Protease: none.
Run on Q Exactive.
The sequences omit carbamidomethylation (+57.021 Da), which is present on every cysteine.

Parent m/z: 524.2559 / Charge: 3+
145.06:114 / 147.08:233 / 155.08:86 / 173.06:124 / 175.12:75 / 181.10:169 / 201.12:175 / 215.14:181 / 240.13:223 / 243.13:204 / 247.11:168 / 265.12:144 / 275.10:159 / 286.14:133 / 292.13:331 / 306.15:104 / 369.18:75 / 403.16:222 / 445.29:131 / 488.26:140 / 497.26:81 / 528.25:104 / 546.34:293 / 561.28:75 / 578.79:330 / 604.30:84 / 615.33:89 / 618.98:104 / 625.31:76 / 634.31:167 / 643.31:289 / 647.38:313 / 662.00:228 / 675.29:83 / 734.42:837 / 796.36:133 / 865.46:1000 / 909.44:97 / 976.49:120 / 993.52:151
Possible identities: {"GDLEYQMSTTARAK": "very strong, 99%"}
PTMs: none; Theoretical neutral mass: 1569.7457 Da; Precursor error: +0.1 ppm; Matched intensity: 65%; Bond coverage: 9 of 13; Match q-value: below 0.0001; Source protein: Junction plakoglobin (Jup, Q02257); Location: 70-83; Observed mass: 1569.746 Da
Identified fragments: {"445.29": "y4", "546.34": "y5", "647.38": "y6", "734.42": "y7", "865.46": "y8", "993.52": "y9", "497.26": "y9^2", "578.79": "y10^2", "643.31": "y11^2", "173.06": "b2", "286.14": "b3", "201.12": "y2-NH3", "976.49": "y9-NH3", "488.26": "y9-H2O^2", "634.31": "y11-H2O^2", "145.06": "a2", "215.14": "internal LE-CO", "243.13": "internal LE", "292.13": "internal YQ"}